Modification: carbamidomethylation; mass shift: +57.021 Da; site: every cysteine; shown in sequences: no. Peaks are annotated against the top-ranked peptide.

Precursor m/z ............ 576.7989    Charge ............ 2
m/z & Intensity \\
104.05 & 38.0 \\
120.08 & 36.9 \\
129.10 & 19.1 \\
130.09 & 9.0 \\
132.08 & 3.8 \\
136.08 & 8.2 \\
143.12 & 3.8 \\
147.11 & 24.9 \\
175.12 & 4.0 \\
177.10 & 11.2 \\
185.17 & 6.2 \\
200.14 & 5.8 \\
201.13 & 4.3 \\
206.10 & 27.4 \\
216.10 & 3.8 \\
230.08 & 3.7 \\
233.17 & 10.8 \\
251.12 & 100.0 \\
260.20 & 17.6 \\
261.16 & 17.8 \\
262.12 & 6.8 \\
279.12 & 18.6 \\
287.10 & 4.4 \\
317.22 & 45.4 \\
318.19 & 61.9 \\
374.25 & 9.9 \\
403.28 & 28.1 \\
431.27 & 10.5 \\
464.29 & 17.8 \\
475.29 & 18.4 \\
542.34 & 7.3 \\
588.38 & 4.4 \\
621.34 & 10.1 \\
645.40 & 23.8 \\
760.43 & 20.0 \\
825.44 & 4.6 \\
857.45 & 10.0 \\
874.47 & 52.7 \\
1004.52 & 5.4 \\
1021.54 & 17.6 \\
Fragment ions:
147.11  y1
260.20  y2
374.25  y3
475.29  y4
588.38  y5
645.40  y6
760.43  y7
874.47  y8
1021.54  y9
279.12  b2
129.10  y1-H2O
130.09  y1-NH3
857.45  y8-NH3
1004.52  y9-NH3
251.12  a2
216.10  TN internal
230.08  ND internal
262.12  FN internal
287.10  NDG internal
104.05  immonium M
120.08  immonium F
Top hit: MFNDGLTNLK (prob. 0.99)
Modified residues: none; Formula: C50H81N13O16S; Explained intensity: 61%; Backbone bonds with an ion: 9 of 9; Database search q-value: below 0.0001; Residues the ladder does not order: none

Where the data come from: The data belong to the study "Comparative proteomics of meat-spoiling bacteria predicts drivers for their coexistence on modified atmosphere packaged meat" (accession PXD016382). Protease used: trypsin. The instrument in this experiment was Q Exactive HF-X; ions were fragmented by HCD.